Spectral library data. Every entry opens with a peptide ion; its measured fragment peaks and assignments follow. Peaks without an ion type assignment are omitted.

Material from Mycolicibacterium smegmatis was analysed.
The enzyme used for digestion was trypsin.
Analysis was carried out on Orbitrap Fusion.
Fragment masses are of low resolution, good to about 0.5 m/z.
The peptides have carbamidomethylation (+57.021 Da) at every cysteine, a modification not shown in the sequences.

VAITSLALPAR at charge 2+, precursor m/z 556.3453
143.17 33 a2
171.13 66 b2
175.14 44 y1
229.23 20 y2-NH3
284.15 42 b3
326.18 47 y3-NH3
343.11 39 y3
456.32 61 y4
527.36 97 y5
528.31 24 y5 13C
640.49 24 y6
727.49 100 y7
728.46 18 y7 13C
828.54 79 y8
829.41 44 y8 13C
941.56 26 y9
1012.64 15 y10
Est. probability: 99%

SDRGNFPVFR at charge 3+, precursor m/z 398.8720
120.22 76 imm(F)
157.15 13 y1-H2O
158.10 22 y1-NH3
175.12 85 y1
256.76 10 b5-H2O++
259.73 30 y4++
322.24 43 y2
359.21 18 b3
421.27 60 y3
422.26 10 y3 13C
518.35 100 y4
519.28 43 y4 13C
530.27 57 b5
Est. probability: 99%

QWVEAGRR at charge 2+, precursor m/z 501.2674
159.18 4 imm(W)
175.11 33 y1
230.20 11 y4++
287.22 16 a2
294.67 5 y5++
297.23 15 b2-H2O
315.14 8 b2
344.15 4 y6++
371.27 5 y3-NH3
388.16 3 y3
396.24 4 b3-H2O
414.24 12 b3
437.34 11 y7++
442.26 10 y4-NH3
459.32 7 y4
492.62 100 parent-H2O++
571.32 19 y5-NH3
588.29 14 y5
670.38 12 y6-NH3
687.43 14 y6
827.43 4 b7
Est. probability: 99%

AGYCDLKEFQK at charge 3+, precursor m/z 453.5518
129.15 87 b2 or y1-H2O
136.09 100 imm(Y)
147.09 37 y1
258.13 18 y2-NH3
276.13 30 y4++
422.26 19 y3
525.40 8 y8-H2O++
533.32 11 y4-H2O
534.40 30 y8++
551.41 14 y4
679.40 11 y5
792.46 13 y6
907.56 12 y7
1067.57 10 y8
Est. probability: 99%